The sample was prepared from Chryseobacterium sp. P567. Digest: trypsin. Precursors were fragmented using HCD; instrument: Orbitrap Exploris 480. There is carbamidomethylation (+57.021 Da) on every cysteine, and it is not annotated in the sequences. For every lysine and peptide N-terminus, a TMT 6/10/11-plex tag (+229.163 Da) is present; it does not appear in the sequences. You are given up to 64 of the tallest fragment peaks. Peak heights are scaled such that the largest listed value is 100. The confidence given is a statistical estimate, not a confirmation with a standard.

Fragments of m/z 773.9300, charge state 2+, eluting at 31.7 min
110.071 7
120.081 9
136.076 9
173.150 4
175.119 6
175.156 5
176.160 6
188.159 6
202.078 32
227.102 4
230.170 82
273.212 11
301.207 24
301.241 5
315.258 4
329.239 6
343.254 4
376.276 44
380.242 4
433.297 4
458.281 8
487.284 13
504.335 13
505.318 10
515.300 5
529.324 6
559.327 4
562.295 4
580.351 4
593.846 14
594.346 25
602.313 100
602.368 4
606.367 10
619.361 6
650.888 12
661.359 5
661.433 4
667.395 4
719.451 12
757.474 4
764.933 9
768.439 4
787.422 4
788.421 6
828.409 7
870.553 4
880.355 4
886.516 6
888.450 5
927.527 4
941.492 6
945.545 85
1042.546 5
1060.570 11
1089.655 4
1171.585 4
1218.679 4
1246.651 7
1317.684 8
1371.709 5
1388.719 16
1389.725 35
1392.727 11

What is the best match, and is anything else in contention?
1. AWDPELTEK | very strong

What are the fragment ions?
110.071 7 unassigned
120.081 9 unassigned
136.076 9 unassigned
173.150 4 unassigned
175.119 6 unassigned
175.156 5 unassigned
176.160 6 unassigned
188.159 6 unassigned
202.078 32 unassigned
227.102 4 internal PE
230.170 82 tag ion
273.212 11 a1
301.207 24 b1
301.241 5 unassigned
315.258 4 unassigned
329.239 6 unassigned
343.254 4 unassigned
376.276 44 y1
380.242 4 unassigned
433.297 4 unassigned
458.281 8 unassigned
487.284 13 b2
504.335 13 unassigned
505.318 10 y2
515.300 5 unassigned
529.324 6 unassigned
559.327 4 unassigned
562.295 4 unassigned
580.351 4 unassigned
593.846 14 unassigned
594.346 25 unassigned
602.313 100 b3
602.368 4 unassigned
606.367 10 y3
619.361 6 unassigned
650.888 12 unassigned
661.359 5 unassigned
661.433 4 unassigned
667.395 4 unassigned
719.451 12 y4
757.474 4 unassigned
764.933 9 unassigned
768.439 4 unassigned
787.422 4 unassigned
788.421 6 unassigned
828.409 7 b5
870.553 4 unassigned
880.355 4 unassigned
886.516 6 unassigned
888.450 5 unassigned
927.527 4 y6-H2O
941.492 6 b6
945.545 85 y6
1042.546 5 b7
1060.570 11 y7
1089.655 4 unassigned
1171.585 4 b8
1218.679 4 unassigned
1246.651 7 y8
1317.684 8 unassigned
1371.709 5 unassigned
1388.719 16 unassigned
1389.725 35 unassigned
1392.727 11 unassigned

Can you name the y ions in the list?
y1, y2, y3, y4, y6, y7 and y8.

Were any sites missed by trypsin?
There are none.

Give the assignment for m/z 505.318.
Ion: y2. m/z: 505.318. Corresponds to the last 2 residues (EK), charge 1+.

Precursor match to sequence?
The m/z should be 773.9295 in theory, so the error is +0.6 ppm.